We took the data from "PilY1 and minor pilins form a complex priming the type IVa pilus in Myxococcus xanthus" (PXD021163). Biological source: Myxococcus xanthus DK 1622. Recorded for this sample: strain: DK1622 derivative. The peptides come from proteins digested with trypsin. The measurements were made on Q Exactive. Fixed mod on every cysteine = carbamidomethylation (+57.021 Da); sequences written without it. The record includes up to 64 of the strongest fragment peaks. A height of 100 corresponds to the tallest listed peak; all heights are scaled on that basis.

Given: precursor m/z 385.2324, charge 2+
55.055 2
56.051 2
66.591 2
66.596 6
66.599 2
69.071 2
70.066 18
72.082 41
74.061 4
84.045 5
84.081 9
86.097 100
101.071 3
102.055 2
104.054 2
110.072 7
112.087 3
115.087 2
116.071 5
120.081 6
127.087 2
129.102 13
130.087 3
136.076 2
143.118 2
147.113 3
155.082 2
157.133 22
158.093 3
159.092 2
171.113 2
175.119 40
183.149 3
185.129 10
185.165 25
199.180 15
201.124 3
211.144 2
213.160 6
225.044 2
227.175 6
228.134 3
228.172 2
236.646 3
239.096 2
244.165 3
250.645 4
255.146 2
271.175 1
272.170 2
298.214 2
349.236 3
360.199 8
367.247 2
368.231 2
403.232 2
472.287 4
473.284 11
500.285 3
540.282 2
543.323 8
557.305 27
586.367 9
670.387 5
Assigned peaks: {"y1": 175.12, "y3": 403.23, "y4": 500.29, "y4²⁺": 250.65, "y5": 557.31, "y6": 670.39, "b2": 213.16, "y1-NH3": 158.09, "y5-NH3": 540.28, "a2": 185.17, "int. GP-CO": 127.09, "int. LG-CO": 143.12, "int. GP": 155.08, "int. LG": 171.11, "int. PL-CO": 183.15, "int. PL": 211.14, "immonium P": 70.07, "immonium V": 72.08, "immonium L/I": 86.10, "immonium R-NH3": 112.09}
Candidate: VLGPLDR
Chance of being right: 0.55
Close rivals: VLGPVER, probability 0.40
More than one sequence is compatible with the scan.